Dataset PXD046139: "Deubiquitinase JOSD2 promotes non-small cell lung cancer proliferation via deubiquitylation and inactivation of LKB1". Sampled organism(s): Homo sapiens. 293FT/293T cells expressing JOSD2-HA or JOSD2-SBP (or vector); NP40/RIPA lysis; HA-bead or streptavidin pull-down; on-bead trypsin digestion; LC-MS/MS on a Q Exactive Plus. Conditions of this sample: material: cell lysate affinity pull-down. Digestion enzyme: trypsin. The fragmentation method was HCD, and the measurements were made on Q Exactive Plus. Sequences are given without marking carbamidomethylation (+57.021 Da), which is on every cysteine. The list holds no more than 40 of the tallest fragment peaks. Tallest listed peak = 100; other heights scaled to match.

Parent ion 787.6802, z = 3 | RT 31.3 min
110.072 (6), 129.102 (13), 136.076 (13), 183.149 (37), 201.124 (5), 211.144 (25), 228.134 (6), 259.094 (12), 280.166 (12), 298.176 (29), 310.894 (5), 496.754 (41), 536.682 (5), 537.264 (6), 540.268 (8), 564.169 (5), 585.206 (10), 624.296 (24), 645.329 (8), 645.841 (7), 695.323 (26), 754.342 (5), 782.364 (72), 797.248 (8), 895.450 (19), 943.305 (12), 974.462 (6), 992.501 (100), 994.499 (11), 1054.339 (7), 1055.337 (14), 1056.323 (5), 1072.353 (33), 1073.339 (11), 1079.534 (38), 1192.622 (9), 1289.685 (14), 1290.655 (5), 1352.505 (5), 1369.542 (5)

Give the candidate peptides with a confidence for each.
CSDNSSYEEPLSPISASSSTSR, 99%

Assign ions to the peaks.
992.501 (y10), 782.364 (y8), 496.754 (y10²⁺), 1079.534 (y11), 183.149 (int(PL-CO)), 1072.353 (b9), 298.176 (int(PLS)), 695.323 (y7), 211.144 (int(PL)), 624.296 (y6), 895.450 (y9), 1055.337 (b9-NH3), 1289.685 (y13), 136.076 (imm. Y), 943.305 (b8), 280.166 (int(PLS-H2O)), 259.094 (int(EE)), 1192.622 (y12), 645.329 (y13²⁺), 540.268 (y11²⁺), 797.248 (b7-NH3), 1054.339 (b9-H2O), 537.264 (y5), 1369.542 (b12), 564.169 (b5), 1352.505 (b12-NH3), 201.124 (int(LS))

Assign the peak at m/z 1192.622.
Peak m/z 1192.622 -> y12: the last 12 residues (LSPISASSSTSR), charge 1+.

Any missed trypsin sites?
Missed cleavages: none.

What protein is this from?
Polyhomeotic-like protein 2 (PHC2, Q8IXK0), residues 740 to 761.